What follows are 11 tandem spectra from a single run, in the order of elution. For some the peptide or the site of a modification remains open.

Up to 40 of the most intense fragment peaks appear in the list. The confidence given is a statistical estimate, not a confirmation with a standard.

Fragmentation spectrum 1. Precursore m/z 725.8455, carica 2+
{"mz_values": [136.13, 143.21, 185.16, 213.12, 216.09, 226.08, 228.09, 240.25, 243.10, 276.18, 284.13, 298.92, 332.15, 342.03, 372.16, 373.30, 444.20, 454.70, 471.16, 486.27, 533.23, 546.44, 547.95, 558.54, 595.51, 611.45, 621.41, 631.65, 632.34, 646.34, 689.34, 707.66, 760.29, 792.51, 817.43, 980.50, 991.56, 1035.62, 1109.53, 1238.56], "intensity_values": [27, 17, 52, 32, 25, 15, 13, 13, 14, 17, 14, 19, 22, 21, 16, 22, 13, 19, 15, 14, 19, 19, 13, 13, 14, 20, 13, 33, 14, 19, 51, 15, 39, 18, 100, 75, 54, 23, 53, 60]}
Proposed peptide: VLEEYGAGVC(cam)STR(+10)
Match confidence: 99%
Other contenders: none found
Error: -2.3 ppm; Source protein: Serine palmitoyltransferase 2 (SPTLC2, O15270); Protein's organism: Homo sapiens; Observed mass: 1449.676 Da; Residues the ladder does not order: V1-L2, S11-R13
Labelled peaks:
Imm-Y: 136.13
y_1 or a_2: 185.16
b_2: 213.12
y_3: 373.30
b_4: 471.16
y_4: 533.23
y_10-H2O 2+: 546.44
y_5: 632.34
y_6: 689.34
y_7: 760.29
y_8: 817.43
y_9: 980.50
y_10: 1109.53
y_11: 1238.56

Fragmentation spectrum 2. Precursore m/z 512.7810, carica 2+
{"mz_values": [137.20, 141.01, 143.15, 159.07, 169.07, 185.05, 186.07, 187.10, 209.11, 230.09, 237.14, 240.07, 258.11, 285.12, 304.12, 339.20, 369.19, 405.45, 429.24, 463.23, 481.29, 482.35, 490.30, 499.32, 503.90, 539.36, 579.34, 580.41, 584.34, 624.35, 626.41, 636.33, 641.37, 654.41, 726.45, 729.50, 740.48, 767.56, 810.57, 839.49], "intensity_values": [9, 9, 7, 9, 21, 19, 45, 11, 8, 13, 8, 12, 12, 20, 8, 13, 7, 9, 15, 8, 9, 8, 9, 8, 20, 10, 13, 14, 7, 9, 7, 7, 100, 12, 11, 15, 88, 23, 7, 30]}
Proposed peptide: ANVVGNVWR(+10)
Match confidence: 99%
Other contenders: none found
Error: -1.4 ppm; Source protein: Mannosyl-oligosaccharide glucosidase (MOGS, Q13724); Protein's organism: Homo sapiens; Observed mass: 1023.547 Da; Residues the ladder does not order: A1-N2, N6-V7
Labelled peaks:
Imm-W: 159.07
b_2-NH3: 169.07
y_1: 185.05
b_2: 186.07
b_3: 285.12
precursor-H2O 2+: 503.90
y_4: 584.34
y_5-NH3: 624.35
a_7: 626.41
b_7-H2O: 636.33
y_5: 641.37
b_7: 654.41
y_6: 740.48
y_7: 839.49

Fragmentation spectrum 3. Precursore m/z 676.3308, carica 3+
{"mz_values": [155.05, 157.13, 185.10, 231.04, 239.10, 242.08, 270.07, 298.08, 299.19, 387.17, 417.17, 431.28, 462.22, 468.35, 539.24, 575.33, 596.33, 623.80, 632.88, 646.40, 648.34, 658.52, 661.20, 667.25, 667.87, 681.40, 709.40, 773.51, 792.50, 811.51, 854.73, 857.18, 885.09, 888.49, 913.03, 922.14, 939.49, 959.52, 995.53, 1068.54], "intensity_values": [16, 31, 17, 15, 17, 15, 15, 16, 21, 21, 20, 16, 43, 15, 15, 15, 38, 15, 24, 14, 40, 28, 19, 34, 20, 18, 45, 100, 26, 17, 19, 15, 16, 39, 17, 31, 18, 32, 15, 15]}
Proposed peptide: THSVNGITEEADPTIYSGK(+8)
Match confidence: 99%
Other contenders: none found
Error: -1.4 ppm; Source protein: Cold shock domain-containing protein E1 (CSDE1, O75534); Protein's organism: Homo sapiens; Observed mass: 2025.971 Da; Residues the ladder does not order: T1-H2, S3-N5, T8-E9, P13-T14, S17-G18
Labelled peaks:
y_1: 155.05
b_2: 239.10
b_5 2+: 270.07
a_3: 298.08
y_3: 299.19
y_7 2+: 387.17
y_4: 462.22
b_5: 539.24
y_5: 575.33
b_6: 596.33
b_13-H2O 2+: 667.25
a_7: 681.40
b_7: 709.40
y_7: 773.51
b_8-H2O: 792.50
y_8: 888.49
b_9: 939.49
y_9: 959.52
b_10: 1068.54

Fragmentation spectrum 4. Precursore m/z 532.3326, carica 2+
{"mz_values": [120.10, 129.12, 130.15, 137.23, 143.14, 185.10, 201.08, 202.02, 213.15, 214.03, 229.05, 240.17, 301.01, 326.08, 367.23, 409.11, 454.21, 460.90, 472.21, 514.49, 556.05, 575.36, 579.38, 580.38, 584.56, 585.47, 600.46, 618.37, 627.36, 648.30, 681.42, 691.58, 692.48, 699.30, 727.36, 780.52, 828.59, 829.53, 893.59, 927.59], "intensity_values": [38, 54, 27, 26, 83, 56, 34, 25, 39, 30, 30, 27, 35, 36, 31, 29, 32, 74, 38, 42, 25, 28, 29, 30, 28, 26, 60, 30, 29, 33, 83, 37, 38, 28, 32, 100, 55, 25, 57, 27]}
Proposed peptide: AVIVLNEGIK(+8)
Match confidence: 65%
Other contenders: none found
Observed mass: 1062.651 Da
Labelled peaks:
y_1-H2O: 137.23
a_2: 143.14
y_4: 454.21
y_6: 681.42
y_7: 780.52
y_8: 893.59

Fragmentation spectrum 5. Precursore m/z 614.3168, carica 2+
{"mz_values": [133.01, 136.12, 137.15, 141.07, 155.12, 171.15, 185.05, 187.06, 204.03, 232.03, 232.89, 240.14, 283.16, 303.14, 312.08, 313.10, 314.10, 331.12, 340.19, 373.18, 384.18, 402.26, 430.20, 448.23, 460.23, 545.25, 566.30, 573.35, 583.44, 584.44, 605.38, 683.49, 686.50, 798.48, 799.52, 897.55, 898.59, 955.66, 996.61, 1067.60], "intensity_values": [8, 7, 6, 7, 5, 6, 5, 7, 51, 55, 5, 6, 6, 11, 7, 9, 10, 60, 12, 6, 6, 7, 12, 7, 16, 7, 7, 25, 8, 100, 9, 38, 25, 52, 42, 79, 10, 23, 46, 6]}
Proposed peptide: C(cam)AVVDVPFGGAK(+8)
Match confidence: 99%
Other contenders: none found
Error: -1.5 ppm; Observed mass: 1226.619 Da; Residues the ladder does not order: P7-F8, G10-A11
Labelled peaks:
a_1: 133.01
y_1: 155.12
a_2: 204.03
b_2: 232.03
y_3: 283.16
a_3: 303.14
b_3-H2O: 313.10
b_3-NH3: 314.10
b_3: 331.12
y_4: 340.19
a_4: 402.26
b_4: 430.20
b_5: 545.25
y_6-H2O: 566.30
y_6: 584.44
precursor-H2O 2+: 605.38
y_7: 683.49
y_8: 798.48
y_9: 897.55
y_9 isotope: 898.59
y_10: 996.61
y_11: 1067.60

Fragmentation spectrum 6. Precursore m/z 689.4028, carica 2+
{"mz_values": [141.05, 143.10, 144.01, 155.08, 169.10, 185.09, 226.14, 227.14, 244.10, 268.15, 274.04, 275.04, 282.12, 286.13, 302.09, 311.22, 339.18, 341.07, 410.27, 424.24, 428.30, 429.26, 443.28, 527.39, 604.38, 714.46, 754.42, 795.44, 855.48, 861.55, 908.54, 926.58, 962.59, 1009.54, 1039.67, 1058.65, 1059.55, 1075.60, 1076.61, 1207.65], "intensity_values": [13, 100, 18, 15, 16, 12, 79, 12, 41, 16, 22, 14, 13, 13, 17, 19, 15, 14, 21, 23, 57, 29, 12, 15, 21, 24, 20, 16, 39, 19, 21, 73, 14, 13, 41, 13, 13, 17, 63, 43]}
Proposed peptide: LGPALATGNVVVMK(+8)
Match confidence: 99%
Other contenders: none found
Error: -2.2 ppm; Source protein: Aldehyde dehydrogenase, mitochondrial (ALDH2, P05091); Protein's organism: Homo sapiens; Observed mass: 1376.791 Da; Residues the ladder does not order: L1-G2, G8-N9
Labelled peaks:
a_2: 143.10
y_1: 155.08
b_3: 268.15
y_2: 286.13
a_4: 311.22
b_4: 339.18
a_5: 424.24
y_8 2+: 428.30
y_12 2+: 604.38
y_7: 754.42
b_9: 795.44
y_8: 855.48
y_9-H2O: 908.54
y_9: 926.58
y_10: 1039.67
b_12-NH3: 1075.60
y_12: 1207.65

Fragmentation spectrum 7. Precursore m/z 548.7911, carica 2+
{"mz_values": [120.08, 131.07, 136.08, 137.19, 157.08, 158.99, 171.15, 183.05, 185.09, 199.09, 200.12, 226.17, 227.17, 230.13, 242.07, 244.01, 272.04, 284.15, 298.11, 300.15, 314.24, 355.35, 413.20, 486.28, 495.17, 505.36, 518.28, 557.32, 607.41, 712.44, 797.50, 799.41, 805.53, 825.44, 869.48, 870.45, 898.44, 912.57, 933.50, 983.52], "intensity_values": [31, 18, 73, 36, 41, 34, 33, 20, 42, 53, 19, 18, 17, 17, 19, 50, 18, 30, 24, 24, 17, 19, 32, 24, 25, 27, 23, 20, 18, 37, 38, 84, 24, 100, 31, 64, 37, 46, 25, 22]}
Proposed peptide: SPLSWIEEK(+8)
Match confidence: 99%
Other contenders: none found
Error: -1.4 ppm; Source protein: Biliverdin reductase A (BLVRA, P53004); Protein's organism: Homo sapiens; Observed mass: 1095.568 Da; Residues the ladder does not order: W5-I6, E8-K9
Labelled peaks:
a_2: 157.08
Imm-W: 158.99
b_2: 185.09
y_2: 284.15
b_3: 298.11
y_3: 413.20
y_8 2+: 505.36
y_5: 712.44
y_6: 799.41
y_7: 912.57

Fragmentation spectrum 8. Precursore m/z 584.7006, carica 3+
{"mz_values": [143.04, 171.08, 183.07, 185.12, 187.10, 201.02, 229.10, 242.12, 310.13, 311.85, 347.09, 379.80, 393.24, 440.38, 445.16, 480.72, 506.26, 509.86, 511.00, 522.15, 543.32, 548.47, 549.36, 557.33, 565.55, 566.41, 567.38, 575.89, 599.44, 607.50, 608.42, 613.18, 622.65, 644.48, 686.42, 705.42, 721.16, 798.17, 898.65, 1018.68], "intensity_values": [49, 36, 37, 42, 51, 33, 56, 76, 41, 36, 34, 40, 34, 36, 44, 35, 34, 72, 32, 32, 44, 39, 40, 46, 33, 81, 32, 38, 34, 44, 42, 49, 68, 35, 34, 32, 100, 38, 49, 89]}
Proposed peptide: LPTPVLLPYK(+8)PQVIR(+10)
Match confidence: 65%
Other contenders: none found
Observed mass: 1751.080 Da
Labelled peaks:
a_2: 183.07
y_1: 185.12
y_8 2+: 509.86
y_5 or y_10 2+: 622.65
y_12 2+: 721.16
y_8: 1018.68

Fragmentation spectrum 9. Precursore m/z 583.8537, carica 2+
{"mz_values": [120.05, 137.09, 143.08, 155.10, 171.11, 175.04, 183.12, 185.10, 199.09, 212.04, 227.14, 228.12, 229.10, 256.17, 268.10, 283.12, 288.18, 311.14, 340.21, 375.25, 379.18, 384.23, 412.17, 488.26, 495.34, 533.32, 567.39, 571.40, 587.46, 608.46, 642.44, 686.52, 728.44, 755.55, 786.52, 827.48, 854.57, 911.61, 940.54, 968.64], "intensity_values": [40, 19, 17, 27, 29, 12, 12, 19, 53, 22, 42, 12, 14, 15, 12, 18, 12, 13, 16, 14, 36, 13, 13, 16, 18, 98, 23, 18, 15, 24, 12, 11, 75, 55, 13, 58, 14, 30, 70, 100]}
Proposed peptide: TPGGVFLNLLK(+8)
Match confidence: 99%
Other contenders: none found
Error: -1.9 ppm; Source protein: Phosphorylated adapter RNA export protein (PHAX, Q9H814); Protein's organism: Homo sapiens; Observed mass: 1165.693 Da; Residues the ladder does not order: none
Labelled peaks:
Imm-F: 120.05
y_1-H2O: 137.09
y_1: 155.10
a_2: 171.11
b_2: 199.09
b_3: 256.17
y_2: 268.10
a_5: 384.23
b_5: 412.17
y_4: 495.34
y_10 2+: 533.32
y_5: 608.46
y_6: 755.55
b_8: 786.52
y_7: 854.57
y_8: 911.61
y_9: 968.64

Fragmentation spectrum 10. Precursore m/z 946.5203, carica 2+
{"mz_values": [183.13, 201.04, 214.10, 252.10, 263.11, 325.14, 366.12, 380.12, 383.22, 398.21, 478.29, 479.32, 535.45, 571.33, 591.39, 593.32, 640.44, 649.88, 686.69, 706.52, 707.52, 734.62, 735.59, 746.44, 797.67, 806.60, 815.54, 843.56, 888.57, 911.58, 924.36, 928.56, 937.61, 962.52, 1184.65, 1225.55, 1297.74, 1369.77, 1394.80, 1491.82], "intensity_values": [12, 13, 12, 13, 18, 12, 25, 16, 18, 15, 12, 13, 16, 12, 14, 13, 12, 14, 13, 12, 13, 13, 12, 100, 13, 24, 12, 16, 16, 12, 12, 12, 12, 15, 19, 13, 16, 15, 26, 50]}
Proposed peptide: AVETPPLSSVNLLEGLSR(+10)
Match confidence: 90%
Other contenders: none found
Error: -1.6 ppm; Source protein: GTPase-activating protein and VPS9 domain-containing protein 1 (GAPVD1, Q14C86); Protein's organism: Homo sapiens; Observed mass: 1891.026 Da; Residues the ladder does not order: A1-T4, S8-V10, N11-L13, E14-R18
Labelled peaks:
b_4-H2O: 383.22
y_5: 571.33
y_11 2+: 593.32
y_12-H2O 2+: 640.44
y_14 2+: 746.44
y_8: 911.58
precursor-H2O 2+: 937.61
y_11: 1184.65
y_12: 1297.74
y_13: 1394.80
y_14: 1491.82

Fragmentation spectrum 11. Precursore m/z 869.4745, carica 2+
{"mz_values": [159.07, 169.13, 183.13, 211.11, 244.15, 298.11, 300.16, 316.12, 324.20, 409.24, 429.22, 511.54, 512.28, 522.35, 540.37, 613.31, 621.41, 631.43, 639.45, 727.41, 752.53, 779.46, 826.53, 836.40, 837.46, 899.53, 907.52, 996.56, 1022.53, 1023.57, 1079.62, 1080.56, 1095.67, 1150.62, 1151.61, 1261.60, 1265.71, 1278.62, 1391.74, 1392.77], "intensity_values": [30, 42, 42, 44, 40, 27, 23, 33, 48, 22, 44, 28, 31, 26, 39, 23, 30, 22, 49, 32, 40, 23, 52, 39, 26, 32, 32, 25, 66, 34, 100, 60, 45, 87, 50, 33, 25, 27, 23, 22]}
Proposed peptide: AAIGC(cam)GIVESILNWVK(+8)
Match confidence: 60%
Other contenders: none found
Observed mass: 1736.934 Da
Labelled peaks:
Imm-W: 159.07
b_6-H2O: 512.28
y_8: 996.56
y_9: 1095.67
y_11: 1265.71

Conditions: The sample was taken from Homo sapiens. Recorded for this sample: strain: HEK293 Flp-In T-REx; material: whole cell lysate; medium: SILAC DMEM high glucose with 10% dialyzed FBS; time: 72 h after siRNA transfection; silac mix: TRABD siRNA versus non-targeting siRNA. The digestion used trypsin. Mass spectrometer: Orbitrap Ascend. Fragmentation method: HCD. The fragment scans are low resolution (about ±0.5 m/z).